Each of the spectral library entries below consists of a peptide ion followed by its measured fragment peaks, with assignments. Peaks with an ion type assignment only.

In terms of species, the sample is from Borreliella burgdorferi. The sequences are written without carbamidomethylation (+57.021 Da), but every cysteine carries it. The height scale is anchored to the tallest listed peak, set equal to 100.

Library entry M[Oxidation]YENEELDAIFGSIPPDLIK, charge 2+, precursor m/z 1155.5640
129.102 1 y1-H2O
147.113 1 y1
244.093 2 int(EN)
247.108 2 b2-CH4SO
260.196 2 y2
283.111 8 a2
310.140 4 int(PPD)
311.106 9 b2
326.171 3 int(PDL)
355.126 2 int(ENE-H2O)
373.135 4 int(ENE)
373.281 2 y3
376.150 3 b3-CH4SO
395.229 3 int(SIPP)
423.224 8 int(IPPD)
439.258 1 int(PDLI)
440.149 11 b3
490.194 1 b4-CH4SO
536.309 12 int(PPDLI)
554.191 3 b4
585.362 6 y5
619.238 2 b5-CH4SO
664.403 9 y6-H2O
682.414 100 y6
683.235 5 b5
748.280 1 b6-CH4SO
795.253 2 b6-NH3
795.497 5 y7
812.278 3 b6
861.364 2 b7-CH4SO
882.531 3 y8
908.333 2 b7-NH3
925.362 2 b7
939.552 12 y9
1040.389 3 b8
1047.429 2 b9-CH4SO
1086.620 16 y10
1093.415 2 b9-H2O
1094.404 2 b9-NH3
1111.425 5 b9
1160.514 1 b10-CH4SO
1199.704 6 y11
1224.508 2 b10
1270.741 6 y12
1385.768 7 y13
1498.849 5 y14
1627.896 4 y15
1756.935 2 y16
ID confidence: 0.99

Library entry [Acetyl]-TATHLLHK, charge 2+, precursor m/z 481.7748
84.081 15 imm(K-NH3)
86.097 94 imm(L/I)
110.071 100 imm(H)
129.102 22 y1-H2O
130.086 9 y1-NH3
147.113 14 y1
266.162 13 y2-H2O
284.172 34 y2
397.257 14 y3
453.210 14 b4
510.341 5 y4
566.293 5 b5
ID confidence: 0.99

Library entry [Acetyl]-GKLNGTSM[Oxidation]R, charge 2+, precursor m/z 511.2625
84.081 18 imm(K-NH3)
86.097 14 imm(L/I)
175.119 9 y1
345.189 4 y3-CH4SO
409.187 7 y3
429.744 12 y8-CH4SO 2+
446.237 5 y4-CH4SO
453.231 4 y8-NH3 2+
461.744 15 y8 2+
503.255 34 y5-CH4SO
567.257 35 y5
617.301 100 y6-CH4SO
663.287 4 y6-H2O
664.273 9 y6-NH3
681.300 80 y6
730.385 87 y7-CH4SO
776.374 3 y7-H2O
777.357 5 y7-NH3
794.383 61 y7
ID confidence: 0.90